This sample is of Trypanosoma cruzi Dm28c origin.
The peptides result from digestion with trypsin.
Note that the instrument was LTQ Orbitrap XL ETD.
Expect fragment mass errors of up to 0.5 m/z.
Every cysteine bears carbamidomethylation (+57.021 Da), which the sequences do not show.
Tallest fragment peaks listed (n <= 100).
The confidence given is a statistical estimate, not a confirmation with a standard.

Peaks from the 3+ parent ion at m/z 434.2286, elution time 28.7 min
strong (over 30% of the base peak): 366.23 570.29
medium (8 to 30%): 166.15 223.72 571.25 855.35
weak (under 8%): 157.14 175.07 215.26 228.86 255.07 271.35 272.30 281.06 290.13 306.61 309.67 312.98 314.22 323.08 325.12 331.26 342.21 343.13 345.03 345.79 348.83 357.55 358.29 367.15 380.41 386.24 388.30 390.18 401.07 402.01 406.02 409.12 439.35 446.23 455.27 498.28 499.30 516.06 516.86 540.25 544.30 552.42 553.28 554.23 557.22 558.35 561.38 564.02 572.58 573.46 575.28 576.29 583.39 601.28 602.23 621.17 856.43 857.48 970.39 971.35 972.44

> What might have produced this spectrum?
RNALDLGDDRR
Reliability: very strong, 99%
Runners-up: none close

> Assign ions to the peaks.
175.07 [y(1)], 331.26 [y(2)], 166.15 [y(2)++], 223.72 [y(3)++], 309.67 [y(5)++], 366.23 [y(6)++], 455.27 [b(4)], 570.29 [b(5)], 855.35 [b(8)], 970.39 [b(9)], 601.28 [y(5)-NH3], 553.28 [b(5)-NH3], 571.25 [b(5) iso1], 602.23 [y(5)-NH3 iso1], 856.43 [b(8) iso1], 971.35 [b(9) iso1]

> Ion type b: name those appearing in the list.
b4, b5, b8 and b9.

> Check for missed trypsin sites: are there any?
The peptide has 2, after R1 and R10.

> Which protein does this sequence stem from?
Uncharacterized protein (C3747_225g31, A0A2V2VTT9), residues 100 to 110; the same sequence is also encoded elsewhere (other genes: 2).

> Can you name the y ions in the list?
y1, y2, y3, y5 and y6.